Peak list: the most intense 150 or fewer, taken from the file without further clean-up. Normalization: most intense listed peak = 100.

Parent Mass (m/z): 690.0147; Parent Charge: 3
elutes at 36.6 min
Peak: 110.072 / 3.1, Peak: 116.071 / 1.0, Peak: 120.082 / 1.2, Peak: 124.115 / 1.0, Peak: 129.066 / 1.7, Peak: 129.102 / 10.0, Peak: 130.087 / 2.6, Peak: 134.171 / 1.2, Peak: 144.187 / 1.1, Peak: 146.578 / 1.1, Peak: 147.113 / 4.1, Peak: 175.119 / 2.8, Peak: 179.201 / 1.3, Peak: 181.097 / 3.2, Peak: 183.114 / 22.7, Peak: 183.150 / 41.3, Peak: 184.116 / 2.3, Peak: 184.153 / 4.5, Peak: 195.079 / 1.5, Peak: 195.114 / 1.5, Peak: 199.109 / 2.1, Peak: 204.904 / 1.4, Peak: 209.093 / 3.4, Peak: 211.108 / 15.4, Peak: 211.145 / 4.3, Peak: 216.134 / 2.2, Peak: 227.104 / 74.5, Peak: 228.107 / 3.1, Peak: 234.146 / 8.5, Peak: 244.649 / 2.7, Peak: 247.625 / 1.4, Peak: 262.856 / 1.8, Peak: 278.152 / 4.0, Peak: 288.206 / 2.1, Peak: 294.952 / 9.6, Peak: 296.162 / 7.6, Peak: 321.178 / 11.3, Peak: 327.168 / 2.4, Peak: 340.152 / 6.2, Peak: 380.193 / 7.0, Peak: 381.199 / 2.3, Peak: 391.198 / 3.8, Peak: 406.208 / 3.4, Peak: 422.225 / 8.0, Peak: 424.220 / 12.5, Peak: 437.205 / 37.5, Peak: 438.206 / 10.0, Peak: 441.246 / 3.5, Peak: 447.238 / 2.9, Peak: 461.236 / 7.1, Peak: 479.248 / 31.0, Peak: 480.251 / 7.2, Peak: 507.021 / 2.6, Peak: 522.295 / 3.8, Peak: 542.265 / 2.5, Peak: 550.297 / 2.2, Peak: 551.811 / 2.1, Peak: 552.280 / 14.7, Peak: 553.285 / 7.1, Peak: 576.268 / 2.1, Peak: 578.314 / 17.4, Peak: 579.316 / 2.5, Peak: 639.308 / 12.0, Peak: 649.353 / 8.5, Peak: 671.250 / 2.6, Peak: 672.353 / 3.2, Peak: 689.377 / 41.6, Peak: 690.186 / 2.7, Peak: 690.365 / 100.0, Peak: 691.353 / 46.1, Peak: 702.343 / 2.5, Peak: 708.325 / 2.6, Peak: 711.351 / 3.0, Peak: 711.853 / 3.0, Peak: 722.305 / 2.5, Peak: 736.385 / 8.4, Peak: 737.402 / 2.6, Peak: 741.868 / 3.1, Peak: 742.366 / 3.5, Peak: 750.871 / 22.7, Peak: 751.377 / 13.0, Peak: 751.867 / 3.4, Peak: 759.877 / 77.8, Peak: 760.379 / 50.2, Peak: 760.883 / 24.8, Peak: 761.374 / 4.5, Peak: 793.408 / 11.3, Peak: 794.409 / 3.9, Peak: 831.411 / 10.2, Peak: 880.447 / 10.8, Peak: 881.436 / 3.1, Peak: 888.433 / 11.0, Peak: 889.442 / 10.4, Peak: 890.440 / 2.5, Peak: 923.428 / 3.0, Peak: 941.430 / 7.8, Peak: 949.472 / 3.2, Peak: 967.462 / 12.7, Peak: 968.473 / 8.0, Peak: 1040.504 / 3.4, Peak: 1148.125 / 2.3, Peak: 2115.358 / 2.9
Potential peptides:
* (pyro)-QVEPLPPTQQSSGSAVGTSSK: 99%
Chemical formula: C87H142N24O34 | Monoisotopic mass: 2067.0120 Da | Share of listed intensity explained: 63% | Bond coverage: 15 of 20 | Protein: Prostacyclin receptor (PTGIR, P43119) | Observed mass: 2067.022 Da | Order taken from the database: Q1-V2, P7-S11
Fragment annotation:
ion	m/z
y1-H2O	129.102
y1-NH3	130.087
y1	147.113
int PT-H2O	181.097
a2	183.114
int PL-CO	183.150
a2 isotope	184.116
int PL-CO isotope	184.153
int PP	195.114
int PT	199.109
int EP-H2O	209.093
b2	211.108
int PL	211.145
y2-H2O	216.134
int EP	227.104
int EP isotope	228.107
y2	234.146
int PPT-H2O	278.152
int PPT	296.162
y3	321.178
int PTQ	327.168
b3	340.152
y4	422.225
int PPTQ	424.220
b4	437.205
b4 isotope	438.206
y5-H2O	461.236
y5	479.248
y5 isotope	480.251
int PPTQQ	552.280
int PPTQQ isotope	553.285
y6	578.314
y6 isotope	579.316
int PPTQQS	639.308
y7	649.353
y15-H2O 2+	702.343
y15 2+	711.351
y15 2+ isotope	711.853
y8	736.385
y16-H2O 2+	750.871
y16-H2O 2+ isotope	751.377
y16 2+	759.877
y16 2+ isotope	760.379
y16 2+ 2nd isotope	760.883
y9	793.408
y9 isotope	794.409
y10	880.447

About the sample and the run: The sample was taken from Homo sapiens. Acquired with HCD fragmentation.